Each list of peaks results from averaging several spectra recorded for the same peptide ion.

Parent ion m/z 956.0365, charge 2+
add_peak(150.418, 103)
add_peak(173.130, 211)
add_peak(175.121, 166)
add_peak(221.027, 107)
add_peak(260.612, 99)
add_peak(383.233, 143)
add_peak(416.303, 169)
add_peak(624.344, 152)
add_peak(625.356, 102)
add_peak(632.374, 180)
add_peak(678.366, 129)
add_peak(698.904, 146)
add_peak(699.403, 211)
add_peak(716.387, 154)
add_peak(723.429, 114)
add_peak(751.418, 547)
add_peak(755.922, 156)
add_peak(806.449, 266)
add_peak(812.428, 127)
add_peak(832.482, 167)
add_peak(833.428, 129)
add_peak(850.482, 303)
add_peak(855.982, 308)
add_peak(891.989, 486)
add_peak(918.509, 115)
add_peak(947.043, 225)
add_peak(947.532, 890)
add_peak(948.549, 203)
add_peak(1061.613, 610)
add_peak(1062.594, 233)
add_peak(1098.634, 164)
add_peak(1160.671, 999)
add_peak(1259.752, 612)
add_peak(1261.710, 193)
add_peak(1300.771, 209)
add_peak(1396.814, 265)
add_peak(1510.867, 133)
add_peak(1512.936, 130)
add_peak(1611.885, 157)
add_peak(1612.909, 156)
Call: SIVTNHVVTQSISELRK [99%]
Modified residues: none
Molecular formula: C82H143N25O27
Explained intensity: 74%
Residues the ladder does not order: S1-I2, T9-Q10, S11-I12, S13-E14, L15-K17
Peaks accounted for:
- y3 +LRK, 416.303
- y5 +SE, 632.374
- y7 +SI, 832.482
- y9 +TQ, 1061.613
- y10 +V, 1160.671
- y11 +V, 1259.752
- y12 +H, 1396.814
- y12++, 698.904
- y13 +N, 1510.867
- y13++, 755.922
- y14 +T, 1611.885
- y14++, 806.449
- y15++ +V, 855.982
- b7, 751.418
- b8 +V, 850.482
- b4-H2O, 383.233
- b10-NH3, 1062.594
- b12-H2O, 1261.710
- a2, 173.130
- a7, 723.429
- prec-H2O++, 947.043
- prec-NH3++, 947.532
- y12++ isotope, 699.403
- y14 isotope, 1612.909

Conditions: The analysed material came from Escherichia coli. Acquired with HCD fragmentation.